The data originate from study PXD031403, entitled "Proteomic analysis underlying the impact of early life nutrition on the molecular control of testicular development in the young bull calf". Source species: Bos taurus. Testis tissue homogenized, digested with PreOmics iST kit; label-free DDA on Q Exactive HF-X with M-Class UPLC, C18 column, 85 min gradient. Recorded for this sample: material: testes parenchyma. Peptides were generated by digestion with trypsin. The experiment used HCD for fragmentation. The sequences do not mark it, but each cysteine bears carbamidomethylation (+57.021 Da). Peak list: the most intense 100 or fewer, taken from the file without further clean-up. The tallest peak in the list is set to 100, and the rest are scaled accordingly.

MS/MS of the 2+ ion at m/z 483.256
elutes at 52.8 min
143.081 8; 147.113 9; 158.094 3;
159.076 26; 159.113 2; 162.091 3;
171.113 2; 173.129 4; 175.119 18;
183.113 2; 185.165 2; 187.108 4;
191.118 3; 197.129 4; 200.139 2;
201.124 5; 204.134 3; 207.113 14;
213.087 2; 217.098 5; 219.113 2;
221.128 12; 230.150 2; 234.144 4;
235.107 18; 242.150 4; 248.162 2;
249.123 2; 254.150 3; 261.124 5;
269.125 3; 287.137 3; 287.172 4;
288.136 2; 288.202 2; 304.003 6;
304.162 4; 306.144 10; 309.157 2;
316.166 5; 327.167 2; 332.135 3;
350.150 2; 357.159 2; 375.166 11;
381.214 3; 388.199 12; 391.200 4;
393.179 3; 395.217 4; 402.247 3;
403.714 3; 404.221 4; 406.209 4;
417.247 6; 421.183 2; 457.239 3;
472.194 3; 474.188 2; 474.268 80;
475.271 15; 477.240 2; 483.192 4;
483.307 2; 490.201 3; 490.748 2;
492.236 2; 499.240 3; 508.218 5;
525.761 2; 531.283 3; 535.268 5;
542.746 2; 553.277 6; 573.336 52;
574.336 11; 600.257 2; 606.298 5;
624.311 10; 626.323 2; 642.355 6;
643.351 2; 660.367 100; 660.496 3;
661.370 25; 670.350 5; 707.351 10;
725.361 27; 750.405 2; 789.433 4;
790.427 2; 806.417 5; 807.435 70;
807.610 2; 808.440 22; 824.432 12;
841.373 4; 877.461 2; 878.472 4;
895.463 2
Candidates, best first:
1. SAFSVGLER (confidence 0.99)
Mods: none; Calculated mass: 964.4978 Da; Intensity explained: 66%; Bonds covered: 8 of 8; Protein match: Adiponectin (ADIPOQ, Q3Y5Z3); Order taken from the database: none
Labelled peaks: 175.119 -> y1+ +R, 304.162 -> y2+ +E, 417.247 -> y3+ +L, 474.268 -> y4+ +G, 573.336 -> y5+ +V, 287.172 -> y5++, 660.367 -> y6+ +S, 807.435 -> y7+ +F, 404.221 -> y7++, 878.472 -> y8+ +A, 159.076 -> b2+ +SA, 306.144 -> b3+ +F, 393.179 -> b4+ +S, 158.094 -> y1-NH3+, 287.137 -> y2-NH3+, 457.239 -> y4-NH3+, 642.355 -> y6-H2O+, 395.217 -> y7-H2O++, 288.136 -> b3-H2O+, 375.166 -> b4-H2O+, 159.113 -> internal SV-CO, 171.113 -> internal GL, 187.108 -> internal SV, 191.118 -> internal AF-CO, 207.113 -> internal FS-CO, 217.098 -> internal FS-H2O, 219.113 -> internal AF, 235.107 -> internal FS, 391.200 -> internal FSVG, 475.271 -> y4+ isotope, 574.336 -> y5+ isotope, 661.370 -> y6+ isotope, 808.440 -> y7+ isotope